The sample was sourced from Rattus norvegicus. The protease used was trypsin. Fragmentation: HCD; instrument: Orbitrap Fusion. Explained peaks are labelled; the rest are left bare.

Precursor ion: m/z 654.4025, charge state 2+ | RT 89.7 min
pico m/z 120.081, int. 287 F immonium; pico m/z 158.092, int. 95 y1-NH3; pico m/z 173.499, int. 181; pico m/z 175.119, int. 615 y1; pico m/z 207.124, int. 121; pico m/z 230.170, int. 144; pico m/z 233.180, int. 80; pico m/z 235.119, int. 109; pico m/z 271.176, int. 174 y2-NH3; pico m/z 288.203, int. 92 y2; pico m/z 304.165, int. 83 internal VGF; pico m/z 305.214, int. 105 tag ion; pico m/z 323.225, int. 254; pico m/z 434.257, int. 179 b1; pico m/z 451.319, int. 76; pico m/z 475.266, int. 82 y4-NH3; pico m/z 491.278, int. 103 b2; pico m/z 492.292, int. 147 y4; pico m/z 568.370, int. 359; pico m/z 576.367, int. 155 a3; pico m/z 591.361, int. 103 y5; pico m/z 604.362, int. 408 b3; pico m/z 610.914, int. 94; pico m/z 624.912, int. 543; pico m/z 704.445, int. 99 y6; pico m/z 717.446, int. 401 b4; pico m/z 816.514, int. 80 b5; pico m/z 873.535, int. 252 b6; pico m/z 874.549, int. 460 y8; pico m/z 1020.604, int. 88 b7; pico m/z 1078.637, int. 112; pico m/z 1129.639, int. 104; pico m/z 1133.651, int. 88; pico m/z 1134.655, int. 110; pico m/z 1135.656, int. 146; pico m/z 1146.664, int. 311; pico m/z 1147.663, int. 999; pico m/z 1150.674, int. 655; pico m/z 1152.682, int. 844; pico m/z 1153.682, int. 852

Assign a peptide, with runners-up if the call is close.
[TMTpro]-EGLIVGFIR
Chance of being right: 0.99

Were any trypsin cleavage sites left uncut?
There are none.

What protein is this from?
Vacuolar protein sorting-associated protein 51 homolog (Vps51, A6HZC7), residues 491 to 499.

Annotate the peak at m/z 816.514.
Peak at m/z 816.514, assigned b5: the first 5 residues (EGLIV), charge 1+.